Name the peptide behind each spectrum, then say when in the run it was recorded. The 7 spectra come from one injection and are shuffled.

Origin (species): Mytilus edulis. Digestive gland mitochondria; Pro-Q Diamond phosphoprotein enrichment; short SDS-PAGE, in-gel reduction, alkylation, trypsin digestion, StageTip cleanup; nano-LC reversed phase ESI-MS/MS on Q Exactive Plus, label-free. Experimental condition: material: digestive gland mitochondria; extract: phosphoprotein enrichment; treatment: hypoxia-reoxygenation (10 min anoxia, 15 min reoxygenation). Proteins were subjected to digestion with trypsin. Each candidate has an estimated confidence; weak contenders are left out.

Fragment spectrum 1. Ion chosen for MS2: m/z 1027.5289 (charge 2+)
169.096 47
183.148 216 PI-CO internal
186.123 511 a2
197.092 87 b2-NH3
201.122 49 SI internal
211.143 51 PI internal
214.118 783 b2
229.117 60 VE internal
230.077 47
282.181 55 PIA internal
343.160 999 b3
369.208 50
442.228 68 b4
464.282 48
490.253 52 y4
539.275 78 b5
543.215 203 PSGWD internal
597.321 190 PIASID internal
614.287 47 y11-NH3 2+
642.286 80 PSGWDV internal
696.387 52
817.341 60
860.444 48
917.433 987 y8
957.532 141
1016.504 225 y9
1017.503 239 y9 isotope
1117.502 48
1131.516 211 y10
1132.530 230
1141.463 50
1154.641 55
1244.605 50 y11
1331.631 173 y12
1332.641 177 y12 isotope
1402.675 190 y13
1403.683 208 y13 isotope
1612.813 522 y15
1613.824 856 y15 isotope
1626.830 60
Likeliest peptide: NVEVPIASIDVPSGWDVEK
Confidence in the match: 99%
tR = 125.2 min

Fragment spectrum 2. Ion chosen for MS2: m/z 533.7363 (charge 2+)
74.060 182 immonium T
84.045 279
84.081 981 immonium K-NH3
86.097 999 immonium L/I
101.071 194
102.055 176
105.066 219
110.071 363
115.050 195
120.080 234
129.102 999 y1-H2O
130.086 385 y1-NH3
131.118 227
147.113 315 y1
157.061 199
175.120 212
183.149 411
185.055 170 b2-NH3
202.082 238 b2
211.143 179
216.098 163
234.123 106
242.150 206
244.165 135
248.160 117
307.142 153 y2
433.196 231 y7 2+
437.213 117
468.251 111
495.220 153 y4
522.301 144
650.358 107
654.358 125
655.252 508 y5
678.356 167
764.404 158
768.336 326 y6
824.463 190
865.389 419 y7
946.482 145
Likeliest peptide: SNPLC(cam)STC(cam)K
Confidence in the match: 99%
tR = 23.4 min

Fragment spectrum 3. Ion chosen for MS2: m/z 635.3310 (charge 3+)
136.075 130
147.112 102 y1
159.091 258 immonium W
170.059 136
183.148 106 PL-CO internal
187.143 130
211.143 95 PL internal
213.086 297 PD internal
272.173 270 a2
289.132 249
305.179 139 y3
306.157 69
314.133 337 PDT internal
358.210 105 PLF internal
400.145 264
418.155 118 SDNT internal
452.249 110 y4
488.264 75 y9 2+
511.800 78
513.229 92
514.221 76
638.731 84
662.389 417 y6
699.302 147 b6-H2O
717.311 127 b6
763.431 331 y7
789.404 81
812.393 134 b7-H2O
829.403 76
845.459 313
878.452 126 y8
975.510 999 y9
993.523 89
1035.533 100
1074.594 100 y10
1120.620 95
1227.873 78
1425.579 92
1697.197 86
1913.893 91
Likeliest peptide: WISDNTIVPDTPLFSAK
Confidence in the match: 99%
tR = 128.5 min

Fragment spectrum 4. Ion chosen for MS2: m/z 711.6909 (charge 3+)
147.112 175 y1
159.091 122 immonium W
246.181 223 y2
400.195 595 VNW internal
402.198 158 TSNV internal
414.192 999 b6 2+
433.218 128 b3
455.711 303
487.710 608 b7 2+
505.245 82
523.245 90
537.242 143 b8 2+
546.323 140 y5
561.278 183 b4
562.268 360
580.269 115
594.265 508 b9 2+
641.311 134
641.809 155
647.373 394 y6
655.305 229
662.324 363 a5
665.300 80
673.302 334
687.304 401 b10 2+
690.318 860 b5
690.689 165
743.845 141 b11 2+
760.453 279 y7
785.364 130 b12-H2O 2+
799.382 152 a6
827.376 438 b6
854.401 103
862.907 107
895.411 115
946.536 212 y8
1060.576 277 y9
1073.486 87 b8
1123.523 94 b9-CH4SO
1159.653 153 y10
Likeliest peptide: RFEQEHM(ox)VNWITSNVVK
Confidence in the match: 99%
tR = 74.2 min

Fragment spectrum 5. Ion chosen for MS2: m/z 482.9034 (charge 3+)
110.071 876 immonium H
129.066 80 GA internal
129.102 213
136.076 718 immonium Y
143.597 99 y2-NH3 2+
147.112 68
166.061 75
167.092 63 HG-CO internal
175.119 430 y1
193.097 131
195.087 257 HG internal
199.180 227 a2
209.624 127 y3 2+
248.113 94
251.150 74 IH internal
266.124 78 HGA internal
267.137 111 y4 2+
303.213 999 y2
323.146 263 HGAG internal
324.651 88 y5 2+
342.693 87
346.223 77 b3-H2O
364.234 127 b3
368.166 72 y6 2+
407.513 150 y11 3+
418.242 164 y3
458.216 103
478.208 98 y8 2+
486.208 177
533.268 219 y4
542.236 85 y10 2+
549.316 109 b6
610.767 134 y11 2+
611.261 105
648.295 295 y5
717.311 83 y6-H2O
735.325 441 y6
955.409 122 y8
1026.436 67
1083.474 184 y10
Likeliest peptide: IIHGAGYSDDDKR
Confidence in the match: 99%
tR = 19.4 min

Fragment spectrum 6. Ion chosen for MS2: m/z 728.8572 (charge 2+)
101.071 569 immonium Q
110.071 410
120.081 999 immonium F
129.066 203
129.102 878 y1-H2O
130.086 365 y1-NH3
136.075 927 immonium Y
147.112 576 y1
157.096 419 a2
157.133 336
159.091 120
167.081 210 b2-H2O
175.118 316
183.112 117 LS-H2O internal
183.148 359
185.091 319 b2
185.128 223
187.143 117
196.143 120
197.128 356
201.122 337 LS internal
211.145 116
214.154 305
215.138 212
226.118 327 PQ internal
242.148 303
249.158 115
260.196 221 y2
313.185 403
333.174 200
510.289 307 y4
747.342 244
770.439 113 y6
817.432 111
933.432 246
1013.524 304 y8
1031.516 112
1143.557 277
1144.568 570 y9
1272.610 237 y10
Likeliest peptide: SPQMNEFLSYIK
Confidence in the match: 90%
tR = 108.5 min

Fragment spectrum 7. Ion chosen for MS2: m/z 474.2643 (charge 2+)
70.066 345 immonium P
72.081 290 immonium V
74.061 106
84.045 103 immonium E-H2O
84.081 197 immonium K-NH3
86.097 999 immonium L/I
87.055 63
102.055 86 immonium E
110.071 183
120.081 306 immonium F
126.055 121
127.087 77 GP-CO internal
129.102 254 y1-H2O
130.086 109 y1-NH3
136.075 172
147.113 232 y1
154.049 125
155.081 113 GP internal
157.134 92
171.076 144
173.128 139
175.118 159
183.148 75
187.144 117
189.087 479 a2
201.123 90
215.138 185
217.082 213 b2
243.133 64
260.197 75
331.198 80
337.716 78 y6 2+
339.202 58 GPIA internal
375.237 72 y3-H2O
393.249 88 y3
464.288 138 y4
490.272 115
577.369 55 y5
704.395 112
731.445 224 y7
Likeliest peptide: SEGPIAFVK
Confidence in the match: 99%
tR = 68.4 min